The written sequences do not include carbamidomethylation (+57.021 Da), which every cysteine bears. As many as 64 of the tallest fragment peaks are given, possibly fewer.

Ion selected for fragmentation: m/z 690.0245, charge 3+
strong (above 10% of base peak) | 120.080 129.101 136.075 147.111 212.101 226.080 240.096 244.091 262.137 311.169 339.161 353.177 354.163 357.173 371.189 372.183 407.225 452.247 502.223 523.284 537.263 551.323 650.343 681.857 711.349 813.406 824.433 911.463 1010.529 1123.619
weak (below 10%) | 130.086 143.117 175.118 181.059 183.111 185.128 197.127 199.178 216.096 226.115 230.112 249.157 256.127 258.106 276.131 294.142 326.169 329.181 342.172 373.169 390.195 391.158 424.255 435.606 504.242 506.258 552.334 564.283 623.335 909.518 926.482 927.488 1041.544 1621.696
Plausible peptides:
1. ENIIAVATTNNLYIFQDK with an M+1 precursor (prob. 90%)
Molecular formula: C93H147N23O30 | Theoretical neutral mass: 2066.0684 Da | Matched intensity: 51% | Source protein: Serine/threonine-protein phosphatase 2A 55 kDa regulatory subunit B alpha isoform (PPP2R2A, P63151) | Organism: Homo sapiens
Assignments: 537.26 (y4), 813.41 (y6), 650.34 (y5), 244.09 (b2), 226.08 (b2-H2O), 339.16 (b3-H2O), 452.25 (b4-H2O), 357.17 (b3), 136.08 (imm(Y)), 523.28 (b5-H2O), 262.14 (y2), 372.18 (y3-H2O), 120.08 (imm(F)), 147.11 (y1), 129.10 (y1-H2O), 216.10 (a2), 276.13 (internal FQ), 927.49 (y7 13C), 373.17 (y3-NH3), 926.48 (y7), 390.20 (y3), 623.34 (b6-NH3), 130.09 (y1-NH3), 185.13 (internal IA), 329.18 (a3), 391.16 (internal FQD), 342.17 (internal NNL), 504.24 (internal IFQD)

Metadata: In terms of species, the sample is from Homo sapiens. For digestion, trypsin was used. Acquired with HCD fragmentation.